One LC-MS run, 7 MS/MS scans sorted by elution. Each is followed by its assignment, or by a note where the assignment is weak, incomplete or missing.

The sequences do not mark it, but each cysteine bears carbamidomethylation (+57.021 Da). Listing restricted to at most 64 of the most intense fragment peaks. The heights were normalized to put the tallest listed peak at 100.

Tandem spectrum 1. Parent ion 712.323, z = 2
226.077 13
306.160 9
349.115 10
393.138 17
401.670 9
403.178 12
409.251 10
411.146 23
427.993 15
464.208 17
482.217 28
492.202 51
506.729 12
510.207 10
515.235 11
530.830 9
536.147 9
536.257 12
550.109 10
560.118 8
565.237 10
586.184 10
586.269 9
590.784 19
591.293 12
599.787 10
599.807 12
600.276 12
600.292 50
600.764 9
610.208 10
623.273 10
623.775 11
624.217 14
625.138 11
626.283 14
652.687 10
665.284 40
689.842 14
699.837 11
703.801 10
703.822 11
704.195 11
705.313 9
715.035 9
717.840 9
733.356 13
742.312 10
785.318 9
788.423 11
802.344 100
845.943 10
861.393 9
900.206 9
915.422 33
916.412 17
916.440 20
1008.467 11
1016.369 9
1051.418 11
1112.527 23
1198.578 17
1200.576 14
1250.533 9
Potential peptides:
1. QD[Dehydrated]PSVLHTEEMR, 0.35
2. something else, 0.65
Observed mass: 1422.631 Da
What each peak is:
306.160: y2
665.284: y5
802.344: y6
401.670: y6^2
915.422: y7
1198.578: y10
599.807: y10^2
226.077: b2
785.318: y6-NH3
590.784: y10-H2O^2
591.293: y10-NH3^2
393.138: b4-NH3
492.202: b5-NH3
703.822: p-NH3^2

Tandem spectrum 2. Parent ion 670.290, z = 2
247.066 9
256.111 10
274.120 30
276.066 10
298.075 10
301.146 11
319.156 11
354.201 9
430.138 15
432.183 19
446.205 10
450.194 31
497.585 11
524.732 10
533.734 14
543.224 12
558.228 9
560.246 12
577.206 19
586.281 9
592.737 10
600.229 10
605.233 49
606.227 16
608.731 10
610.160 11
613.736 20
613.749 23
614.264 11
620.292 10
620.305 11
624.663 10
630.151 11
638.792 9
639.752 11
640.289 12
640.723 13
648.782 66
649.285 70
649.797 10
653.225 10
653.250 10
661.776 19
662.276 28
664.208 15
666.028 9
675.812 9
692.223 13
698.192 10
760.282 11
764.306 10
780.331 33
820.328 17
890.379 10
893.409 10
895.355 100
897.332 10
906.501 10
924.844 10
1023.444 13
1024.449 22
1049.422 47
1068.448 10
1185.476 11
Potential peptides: not identified
Observed mass: 1338.565 Da

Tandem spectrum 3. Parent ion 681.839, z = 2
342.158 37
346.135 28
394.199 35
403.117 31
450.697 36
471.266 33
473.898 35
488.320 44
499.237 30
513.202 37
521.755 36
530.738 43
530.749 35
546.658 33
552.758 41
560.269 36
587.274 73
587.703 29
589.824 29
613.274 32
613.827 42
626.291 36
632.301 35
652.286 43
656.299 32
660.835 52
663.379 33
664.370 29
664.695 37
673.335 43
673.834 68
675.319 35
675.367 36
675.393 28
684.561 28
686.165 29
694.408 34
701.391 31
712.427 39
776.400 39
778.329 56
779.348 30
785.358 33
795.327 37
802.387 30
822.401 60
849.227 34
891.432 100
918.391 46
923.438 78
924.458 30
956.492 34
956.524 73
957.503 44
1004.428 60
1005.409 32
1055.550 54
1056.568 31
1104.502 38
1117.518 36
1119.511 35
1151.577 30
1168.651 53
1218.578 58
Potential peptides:
1. QT[Dehydrated]FIDNTDSIVK, 0.85
2. something else, 0.15
Formula: C60H95N15O21
Observed mass: 1361.663 Da
What each peak is:
776.400: y7
891.432: y8
1151.577: y10
587.274: b5
802.387: b7
1004.428: b9
1117.518: b10
785.358: b7-NH3
673.335: p-NH3^2
673.834: p-NH3^2 iso1

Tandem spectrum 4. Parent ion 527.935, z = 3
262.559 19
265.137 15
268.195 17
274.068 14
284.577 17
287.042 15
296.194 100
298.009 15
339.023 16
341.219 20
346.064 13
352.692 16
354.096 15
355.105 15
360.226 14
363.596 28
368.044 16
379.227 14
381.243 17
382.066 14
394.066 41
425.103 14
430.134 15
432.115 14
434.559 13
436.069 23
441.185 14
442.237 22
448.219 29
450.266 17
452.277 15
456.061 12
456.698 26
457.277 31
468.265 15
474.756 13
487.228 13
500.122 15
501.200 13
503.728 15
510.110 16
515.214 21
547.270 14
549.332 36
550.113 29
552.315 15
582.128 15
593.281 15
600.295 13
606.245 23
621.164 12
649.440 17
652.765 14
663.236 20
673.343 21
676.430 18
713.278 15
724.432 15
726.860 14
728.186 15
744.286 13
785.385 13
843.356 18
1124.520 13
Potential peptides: unassigned
Observed mass: 1580.783 Da

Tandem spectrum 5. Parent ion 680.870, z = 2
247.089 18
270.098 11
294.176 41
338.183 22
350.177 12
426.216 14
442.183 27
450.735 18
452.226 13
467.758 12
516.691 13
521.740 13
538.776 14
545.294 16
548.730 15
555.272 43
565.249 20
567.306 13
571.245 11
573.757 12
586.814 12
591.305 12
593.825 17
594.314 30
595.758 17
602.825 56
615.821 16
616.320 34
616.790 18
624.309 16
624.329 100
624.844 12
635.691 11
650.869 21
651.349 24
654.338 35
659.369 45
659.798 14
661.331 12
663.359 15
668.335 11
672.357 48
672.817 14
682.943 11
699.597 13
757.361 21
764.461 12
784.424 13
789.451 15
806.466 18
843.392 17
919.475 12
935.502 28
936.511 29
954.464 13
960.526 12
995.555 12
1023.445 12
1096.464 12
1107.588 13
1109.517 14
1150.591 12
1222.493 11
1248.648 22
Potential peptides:
1. LPNTELVK[Carbamyl]EFK, 0.75
2. LPNTELVKEFK[Carbamyl], 0.10
The fragments leave the site open.
Observed mass: 1359.725 Da
What each peak is (top candidate):
294.176: y2
594.314: y4
806.466: y6
935.502: y7
1150.591: y9
624.329: y10^2
555.272: b5
672.357: p-NH3^2
442.183: int(PNTE)
654.338: int(PNTELV)
936.511: y7 iso1

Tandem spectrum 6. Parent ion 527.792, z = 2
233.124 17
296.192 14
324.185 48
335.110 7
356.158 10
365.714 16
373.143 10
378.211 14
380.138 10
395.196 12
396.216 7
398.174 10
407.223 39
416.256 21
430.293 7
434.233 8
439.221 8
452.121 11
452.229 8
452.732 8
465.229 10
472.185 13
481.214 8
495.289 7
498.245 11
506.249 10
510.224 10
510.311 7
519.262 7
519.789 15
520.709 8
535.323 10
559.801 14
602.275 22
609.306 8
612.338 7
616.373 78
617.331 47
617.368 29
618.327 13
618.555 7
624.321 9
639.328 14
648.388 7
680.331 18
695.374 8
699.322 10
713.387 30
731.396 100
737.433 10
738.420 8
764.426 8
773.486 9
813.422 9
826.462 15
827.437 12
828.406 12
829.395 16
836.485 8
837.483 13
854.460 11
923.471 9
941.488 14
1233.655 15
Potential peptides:
1. LN[Ammonia-loss]IDSIIQR, 0.25
2. something else, 0.75
Observed mass: 1053.569 Da
What each peak is:
416.256: y3
616.373: y5
731.396: y6
941.488: y8
324.185: b3
439.221: b4
639.328: b6
713.387: y6-H2O
826.462: y7-H2O
827.437: y7-NH3
923.471: y8-H2O
296.192: a3

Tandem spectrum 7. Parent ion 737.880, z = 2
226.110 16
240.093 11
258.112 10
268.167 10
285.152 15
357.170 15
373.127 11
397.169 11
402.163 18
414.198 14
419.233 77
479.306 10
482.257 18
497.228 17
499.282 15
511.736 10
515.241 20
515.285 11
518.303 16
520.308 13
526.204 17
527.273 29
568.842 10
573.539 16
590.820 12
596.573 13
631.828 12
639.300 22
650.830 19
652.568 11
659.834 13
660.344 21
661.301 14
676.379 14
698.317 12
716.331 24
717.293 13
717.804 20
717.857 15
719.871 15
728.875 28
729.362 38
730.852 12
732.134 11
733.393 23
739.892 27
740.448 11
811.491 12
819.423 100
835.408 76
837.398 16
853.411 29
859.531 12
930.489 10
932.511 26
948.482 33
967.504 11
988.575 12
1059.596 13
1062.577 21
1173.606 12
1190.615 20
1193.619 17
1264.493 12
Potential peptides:
1. GVQELLCQFGT[Dehydrated]LK, 0.35
2. something else, 0.65
Observed mass: 1473.745 Da
What each peak is:
835.408: y7
948.482: y8
1190.615: y10
659.834: y11^2
285.152: b3
414.198: b4
527.273: b5
930.489: y8-H2O
1173.606: y10-NH3
650.830: y11-H2O^2
397.169: b4-NH3
499.282: a5
728.875: p-H2O^2
729.362: p-NH3^2
357.170: int(VQE)

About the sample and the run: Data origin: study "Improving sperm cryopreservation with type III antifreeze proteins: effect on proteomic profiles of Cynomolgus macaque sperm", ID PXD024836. The study asks how antifreeze protein III (AFP III) protects cynomolgus macaque sperm during cryopreservation. Sperm proteomes of three groups were compared: fresh sperm, sperm frozen-thawed without AFP III, and sperm frozen-thawed with 0.1 µg/ml AFP III. Washed sperm were sonicated in lysis buffer, and protein was quantified by BCA and digested with trypsin. Peptides were separated on a 25 cm C18 column with a nanoElute UHPLC and analysed label-free on a timsTOF Pro in PASEF mode. Sample conditions: organism: Macaca fascicularis; material: sperm. Protein digestion was performed with trypsin. The measurements were made on timsTOF Pro.